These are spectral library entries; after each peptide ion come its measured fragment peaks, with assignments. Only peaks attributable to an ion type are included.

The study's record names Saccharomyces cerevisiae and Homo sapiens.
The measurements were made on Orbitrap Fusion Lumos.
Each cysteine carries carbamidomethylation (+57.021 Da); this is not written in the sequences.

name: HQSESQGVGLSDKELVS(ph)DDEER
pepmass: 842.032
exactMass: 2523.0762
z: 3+
mass_to_charge: [809.3740, 1081.5018, 175.1193, 944.4342, 831.3492, 1073.4764, 266.1256, 304.1625, 1080.9999, 732.2810, 910.4013, 433.2054, 853.3813, 1403.6222, 754.3138, 548.2338, 798.3888, 922.4219, 249.0988, 741.8431, 1573.7400, 836.3642]
relInt: [100, 63, 63, 61, 59, 52, 51, 42, 41, 36, 35, 35, 33, 28, 28, 24, 23, 21, 20, 19, 19, 17]
annotation: ["precursor-H3PO4^3", "y_20-H3PO4^2 13C", "y_1", "y_8-H3PO4", "y_7-H3PO4", "y_9-H3PO4", "b_2", "y_2", "y_20-H3PO4^2", "y_6-H3PO4", "b_9", "y_3", "b_8", "y_12-H3PO4", "b_7", "y_4", "b_15^2", "b_17-H2O^2", "b_2-NH3", "b_14^2", "y_14-H3PO4", "y_14^2"]
Estimated confidence: near certain

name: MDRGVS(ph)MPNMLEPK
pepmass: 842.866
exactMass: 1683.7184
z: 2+
mass_to_charge: [793.8804, 244.1664, 1343.5939, 355.1991, 759.3298, 226.1558, 147.1132, 1214.5527, 1101.4680, 1441.5710, 970.4272, 628.2886, 485.7177, 551.2385, 828.4291, 607.7811, 559.2679, 486.2935, 670.8481, 1068.4045, 212.1037, 1199.4470, 959.4708, 585.2726, 403.1775, 373.2098, 1312.5272, 1184.5880, 531.2745, 534.7082, 343.1448, 728.3654, 243.1348]
relInt: [100, 79, 72, 19, 17, 16, 14, 14, 14, 11, 11, 11, 9, 7, 7, 6, 5, 5, 5, 4, 4, 4, 4, 4, 4, 4, 3, 3, 3, 3, 3, 2, 2]
annotation: ["precursor-H3PO4^2", "y_2", "b_12-H3PO4", "y_3-H2O", "b_7-H3PO4", "y_2-H2O", "y_1", "b_11-H3PO4", "b_10-H3PO4", "b_12", "b_9-H3PO4", "b_6-H3PO4", "b_9-H3PO4^2", "b_10-H3PO4^2", "y_7", "b_11-H3PO4^2", "b_5", "y_4", "y_12-H3PO4^2", "b_9", "internal-PN", "b_10", "y_8", "internal-PNMLE", "b_3", "y_3", "b_11", "y_11-H3PO4", "a_5", "b_9^2", "internal-MPN", "y_13-H3PO4^2", "internal-LE"]
Estimated confidence: near certain